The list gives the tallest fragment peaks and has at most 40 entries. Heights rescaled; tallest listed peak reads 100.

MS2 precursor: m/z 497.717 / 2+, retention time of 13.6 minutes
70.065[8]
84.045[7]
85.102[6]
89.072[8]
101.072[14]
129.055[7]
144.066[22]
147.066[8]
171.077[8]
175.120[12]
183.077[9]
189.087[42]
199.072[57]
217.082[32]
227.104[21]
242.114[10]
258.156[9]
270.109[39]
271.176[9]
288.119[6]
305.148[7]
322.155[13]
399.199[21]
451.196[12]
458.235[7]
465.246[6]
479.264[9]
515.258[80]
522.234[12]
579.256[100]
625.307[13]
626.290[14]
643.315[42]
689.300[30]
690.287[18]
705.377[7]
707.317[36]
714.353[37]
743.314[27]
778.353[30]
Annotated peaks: y5 (579.256), y5-CH4SO (515.258), b2-H2O (199.072), a2 (189.087), y6-CH4SO (643.315), b3-H2O (270.109), y7-CH4SO (714.353), y6 (707.317), b2 (217.082), y7 (778.353), y6-H2O (689.300), y6-NH3 (690.287), Q immonium (101.072), y2 (322.155), y3 (451.196), y4 (522.234), y1 (175.120), y2-CH4SO (258.156), y4-CH4SO (458.235), E-H2O immonium (84.045), b3 (288.119)
Best candidate: DTAQGAEM(ox)R (confidence 99%)
Modifications: oxidation on M8; Molecular formula: C37H63N13O17S; Matched intensity: 74%; Bond coverage: 7 of 8; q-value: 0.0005

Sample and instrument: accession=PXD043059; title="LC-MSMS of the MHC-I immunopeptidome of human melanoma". Sample origin: Homo sapiens. The sample: extract: MHC class I immunoprecipitated peptides. No digest: the peptides were measured without adding a protease. Mass spectrometer used: orbitrap.